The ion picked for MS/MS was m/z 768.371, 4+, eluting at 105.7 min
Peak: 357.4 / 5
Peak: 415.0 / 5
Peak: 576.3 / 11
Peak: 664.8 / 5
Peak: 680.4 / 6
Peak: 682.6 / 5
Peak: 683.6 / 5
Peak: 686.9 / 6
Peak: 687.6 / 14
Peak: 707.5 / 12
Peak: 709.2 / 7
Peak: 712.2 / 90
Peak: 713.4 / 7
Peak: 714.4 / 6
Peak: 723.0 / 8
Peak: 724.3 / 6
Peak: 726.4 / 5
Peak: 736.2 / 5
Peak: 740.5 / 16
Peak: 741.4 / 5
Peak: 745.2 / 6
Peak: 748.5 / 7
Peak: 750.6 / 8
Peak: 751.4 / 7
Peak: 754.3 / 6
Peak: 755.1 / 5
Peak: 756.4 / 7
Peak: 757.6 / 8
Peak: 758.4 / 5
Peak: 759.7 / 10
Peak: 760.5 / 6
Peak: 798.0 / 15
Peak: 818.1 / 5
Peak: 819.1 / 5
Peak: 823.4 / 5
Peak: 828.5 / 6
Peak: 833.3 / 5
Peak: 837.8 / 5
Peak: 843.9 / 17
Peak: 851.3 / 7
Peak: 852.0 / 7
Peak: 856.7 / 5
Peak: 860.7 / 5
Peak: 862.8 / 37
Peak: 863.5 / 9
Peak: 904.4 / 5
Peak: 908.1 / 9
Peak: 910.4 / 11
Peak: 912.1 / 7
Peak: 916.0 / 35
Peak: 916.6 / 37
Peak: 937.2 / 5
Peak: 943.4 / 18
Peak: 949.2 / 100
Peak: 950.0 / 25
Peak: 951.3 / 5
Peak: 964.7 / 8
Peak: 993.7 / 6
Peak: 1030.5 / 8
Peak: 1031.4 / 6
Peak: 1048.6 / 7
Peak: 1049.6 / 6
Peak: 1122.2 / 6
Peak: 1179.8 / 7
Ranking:
#1 LIVC[Carbamidomethyl]GHGTLERDGVFC[Carbamidomethyl]LLSDDHGASWR: 99%
PTMs: carbamidomethylation on C4 and carbamidomethylation on C16
Theoretical neutral mass: 3069.4549 Da
Explained intensity: 41%
Protein match: Sialidase-1 (NEU1, Q99519)
Taxon: Homo sapiens
Residues the ladder does not order: G7-L9, E10-D12, G13-C16, G23-R27
Explained peaks: 576.3 -> y5 | 828.5 -> y7 | 943.4 -> y8 | 1030.5 -> y9 | 860.7 -> y15++ | 707.5 -> y18+++ | 798.0 -> y21+++ | 843.9 -> y22+++ | 862.8 -> y23+++ | 916.0 -> y24+++ | 949.2 -> y25+++ | 680.4 -> b6 | 908.1 -> b16++ | 964.7 -> b17++ | 1122.2 -> b20++ | 1179.8 -> b21++ | 1031.4 -> y9 iso1

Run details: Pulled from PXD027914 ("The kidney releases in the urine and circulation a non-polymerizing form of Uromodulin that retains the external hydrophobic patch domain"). Organism(s): Homo sapiens. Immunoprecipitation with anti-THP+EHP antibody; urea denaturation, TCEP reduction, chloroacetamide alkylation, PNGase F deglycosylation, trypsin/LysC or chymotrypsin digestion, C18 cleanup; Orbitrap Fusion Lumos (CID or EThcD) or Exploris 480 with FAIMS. The sample: method: Orbitrap Fusion Lumos, trypsin digest, CID. enzyme=trypsin. The experiment used CID for fragmentation. MS2 resolution: low (0.5 m/z tolerance).